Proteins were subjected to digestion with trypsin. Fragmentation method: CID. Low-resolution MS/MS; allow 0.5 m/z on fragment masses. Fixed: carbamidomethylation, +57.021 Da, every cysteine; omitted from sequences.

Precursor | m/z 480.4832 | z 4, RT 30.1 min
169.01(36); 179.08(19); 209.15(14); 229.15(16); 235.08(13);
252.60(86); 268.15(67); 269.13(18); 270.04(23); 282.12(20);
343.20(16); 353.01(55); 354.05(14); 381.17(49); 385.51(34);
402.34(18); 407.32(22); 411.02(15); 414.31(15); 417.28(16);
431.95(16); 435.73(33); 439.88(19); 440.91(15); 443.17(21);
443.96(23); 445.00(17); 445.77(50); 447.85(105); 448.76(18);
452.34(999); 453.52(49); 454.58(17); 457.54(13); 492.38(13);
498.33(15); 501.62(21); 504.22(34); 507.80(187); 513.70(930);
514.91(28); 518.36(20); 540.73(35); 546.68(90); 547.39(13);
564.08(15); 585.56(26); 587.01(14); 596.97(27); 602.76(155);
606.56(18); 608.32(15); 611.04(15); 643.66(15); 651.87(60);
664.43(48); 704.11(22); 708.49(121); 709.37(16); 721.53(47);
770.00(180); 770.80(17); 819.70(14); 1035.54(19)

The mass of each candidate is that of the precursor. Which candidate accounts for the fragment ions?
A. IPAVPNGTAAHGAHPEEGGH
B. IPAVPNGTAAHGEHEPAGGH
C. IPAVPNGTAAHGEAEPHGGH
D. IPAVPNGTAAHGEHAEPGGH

Answer: C
The b and y ion matches total 18 for A, 20 for B, 26 for C and 21 for D.

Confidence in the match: confident
Assigned peaks: y16 3+ at 513.70 | y16-H2O 3+ at 507.80 | y16 2+ at 770.00 | y19 3+ at 602.76 | b15 2+ at 708.49 | y17 3+ at 546.68 | y5 2+ at 252.60 | y9 2+ at 445.77 | b4 at 381.17 | y14 2+ at 664.43 | y15 2+ at 721.53 | y5 at 504.22 | y12 2+ at 585.56 | y3 at 270.04 | y4 at 407.32 | b3 at 282.12